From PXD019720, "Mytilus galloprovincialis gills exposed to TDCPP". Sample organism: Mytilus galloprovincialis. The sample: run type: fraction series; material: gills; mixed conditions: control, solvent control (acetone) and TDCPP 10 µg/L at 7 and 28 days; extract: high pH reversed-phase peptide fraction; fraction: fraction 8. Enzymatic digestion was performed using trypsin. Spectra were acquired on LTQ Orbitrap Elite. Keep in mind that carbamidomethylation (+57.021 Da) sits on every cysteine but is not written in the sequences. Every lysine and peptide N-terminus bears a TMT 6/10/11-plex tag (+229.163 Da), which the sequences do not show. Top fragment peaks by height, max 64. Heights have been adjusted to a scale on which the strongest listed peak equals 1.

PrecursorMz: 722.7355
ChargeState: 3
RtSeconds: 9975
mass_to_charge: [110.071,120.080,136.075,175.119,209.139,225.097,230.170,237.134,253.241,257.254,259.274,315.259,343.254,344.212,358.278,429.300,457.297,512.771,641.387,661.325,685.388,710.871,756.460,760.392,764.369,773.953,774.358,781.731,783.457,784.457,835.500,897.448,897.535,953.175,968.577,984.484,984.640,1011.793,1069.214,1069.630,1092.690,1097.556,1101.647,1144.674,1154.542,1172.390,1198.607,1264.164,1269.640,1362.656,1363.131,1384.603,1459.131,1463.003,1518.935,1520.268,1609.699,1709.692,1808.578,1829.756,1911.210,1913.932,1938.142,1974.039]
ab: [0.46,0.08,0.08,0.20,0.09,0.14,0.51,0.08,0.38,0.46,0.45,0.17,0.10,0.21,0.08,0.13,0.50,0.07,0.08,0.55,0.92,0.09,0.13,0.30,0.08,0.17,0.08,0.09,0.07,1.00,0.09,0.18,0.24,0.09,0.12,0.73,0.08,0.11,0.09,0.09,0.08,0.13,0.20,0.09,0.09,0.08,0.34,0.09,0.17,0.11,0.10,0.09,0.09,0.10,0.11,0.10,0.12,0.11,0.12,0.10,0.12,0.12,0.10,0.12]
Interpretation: NLPMVLATISHVGTEAQR (99%)
Mods: only the fixed ones; Monoisotopic mass: 2165.1830 Da; Share of listed intensity explained: 58%; Stretches of unproven order: P3-M4, G13-Q17
Annotated peaks:
110.071  Imm-H
175.119  y1+
209.139  int(HV-CO)
225.097  int(SH)
230.170  whole tag
237.134  int(HV)
344.212  b1+
429.300  a2+
457.297  b2+
661.325  y6+
685.388  b4+
756.460  a5+
760.392  y7+
784.457  b5+
897.448  y8+
897.535  b6+
968.577  b7+
984.484  y9+
1069.630  b8+
1097.556  y10+
1198.607  y11+
1269.640  y12+